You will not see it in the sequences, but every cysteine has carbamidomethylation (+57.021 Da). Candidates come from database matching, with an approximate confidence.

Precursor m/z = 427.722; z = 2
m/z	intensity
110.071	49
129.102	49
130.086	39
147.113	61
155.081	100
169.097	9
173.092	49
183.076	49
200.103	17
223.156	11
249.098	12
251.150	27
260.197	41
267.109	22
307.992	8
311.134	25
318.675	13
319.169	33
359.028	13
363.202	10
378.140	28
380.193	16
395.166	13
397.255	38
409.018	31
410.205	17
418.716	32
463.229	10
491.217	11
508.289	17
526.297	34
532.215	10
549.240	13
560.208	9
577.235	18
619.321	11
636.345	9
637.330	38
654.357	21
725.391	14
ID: EAQEHLK (0.99)
Molecular formula: C36H59N11O13; Intensity explained: 74%; Cleavages seen: 6 of 6; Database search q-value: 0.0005; Observed mass: 853.429 Da; Order not shown by the fragments: none
Ion assignments: 147.11 y1, 260.20 y2, 397.26 y3, 526.30 y4, 654.36 y5, 725.39 y6, 363.20 y6 2+, 129.10 y1-H2O, 130.09 y1-NH3, 508.29 y4-H2O, 636.35 y5-H2O, 637.33 y5-NH3, 318.68 y5-H2O 2+, 319.17 y5-NH3 2+, 183.08 b2-H2O, 311.13 b3-H2O, 577.24 b5-H2O, 173.09 a2, 418.72 parent-H2O 2+, 200.10 int(AQ), 223.16 int(HL-CO), 249.10 int(EH-H2O), 251.15 int(HL), 267.11 int(EH), 380.19 int(EHL), 395.17 int(QEH), 110.07 Imm-H

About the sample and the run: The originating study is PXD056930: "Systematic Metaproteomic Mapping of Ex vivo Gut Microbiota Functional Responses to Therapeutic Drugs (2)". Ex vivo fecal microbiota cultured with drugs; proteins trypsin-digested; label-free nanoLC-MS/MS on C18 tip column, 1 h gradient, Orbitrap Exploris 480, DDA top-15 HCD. Recorded for this sample: organism: human gut metagenome; material: feces (ex vivo cultured gut microbiota). The digest was prepared with trypsin. How were the spectra acquired? On Orbitrap Exploris 480, using HCD.